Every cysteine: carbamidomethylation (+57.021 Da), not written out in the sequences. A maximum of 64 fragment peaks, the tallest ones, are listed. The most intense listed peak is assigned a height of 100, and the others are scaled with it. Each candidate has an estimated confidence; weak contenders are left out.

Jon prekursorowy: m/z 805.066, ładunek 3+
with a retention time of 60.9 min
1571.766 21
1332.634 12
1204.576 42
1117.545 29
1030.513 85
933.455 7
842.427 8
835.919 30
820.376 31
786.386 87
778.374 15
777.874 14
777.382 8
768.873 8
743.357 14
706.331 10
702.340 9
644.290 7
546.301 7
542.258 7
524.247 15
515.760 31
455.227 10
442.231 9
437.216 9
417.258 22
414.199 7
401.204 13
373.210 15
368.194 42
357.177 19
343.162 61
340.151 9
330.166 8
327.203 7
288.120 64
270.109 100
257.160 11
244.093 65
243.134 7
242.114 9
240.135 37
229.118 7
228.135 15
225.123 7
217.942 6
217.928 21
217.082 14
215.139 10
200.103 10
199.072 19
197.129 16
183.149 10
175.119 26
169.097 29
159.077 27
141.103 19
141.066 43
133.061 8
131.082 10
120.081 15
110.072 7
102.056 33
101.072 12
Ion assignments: 101.072 (imm. Q) | 102.056 (imm. E) | 131.082 (a2) | 141.066 (b2-H2O) | 141.103 (int. PA-CO) | 159.077 (b2) | 169.097 (int. PA) | 175.119 (y1) | 197.129 (int. VP) | 199.072 (int. SE-H2O) | 200.103 (int. AQ) | 215.139 (int. EI-CO) | 217.082 (int. SE) | 225.123 (int. EI-H2O) | 228.135 (int. QV) | 229.118 (int. ID) | 240.135 (int. PAA) | 243.134 (int. EI) | 244.093 (int. DQ) | 270.109 (b3-H2O) | 288.120 (b3) | 327.203 (int. QVV) | 330.166 (int. SEI) | 343.162 (int. DQV) | 357.177 (int. IDQ) | 368.194 (int. PAAQ) | 373.210 (a4) | 401.204 (b4) | 417.258 (y2) | 442.231 (int. DQVV) | 455.227 (int. PAAQS) | 515.760 (y7++) | 542.258 (int. PAAQSS) | 546.301 (y3) | 644.290 (b6) | 702.340 (y11++) | 706.331 (y4) | 743.357 (b7) | 777.382 (y13-H2O++) | 777.874 (y13-NH3++) | 778.374 (y13-NH3++ iso1) | 786.386 (y13++) | 820.376 (y5) | 835.919 (y14++) | 842.427 (b8) | 933.455 (y6) | 1030.513 (y7) | 1117.545 (y8) | 1204.576 (y9) | 1332.634 (y10) | 1571.766 (y13)
Match: ASEIDQVVPAAQSSPINCEK[GG]R - 99%
PTMs: a diglycine remnant of ubiquitin on K20; Molecular formula: C99H165N31O37S; Calculated mass: 2412.1703 Da; Matched intensity: 90%; Cleavages seen: 17 of 20; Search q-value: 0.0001; Protein: Ubiquitin carboxyl-terminal hydrolase 1 (USP1, O94782); Location: 54-74; Measured neutral mass: 2412.176 Da; Order not shown by the fragments: A1-S2, D5-Q6, P9-A10

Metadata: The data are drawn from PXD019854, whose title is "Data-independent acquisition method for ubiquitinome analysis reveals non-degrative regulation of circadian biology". The specimen is from Homo sapiens. Sample conditions: strain: U2OS; material: cells; treatment: MG132 (proteasome inhibitor); dose: 10 µM; time: 4 h; medium: DMEM with 10% fetal bovine serum; extract: diGly (K-ε-GG) antibody enrichment; fraction: pool P1. Protein cleavage by trypsin. Measured on Q Exactive (HCD).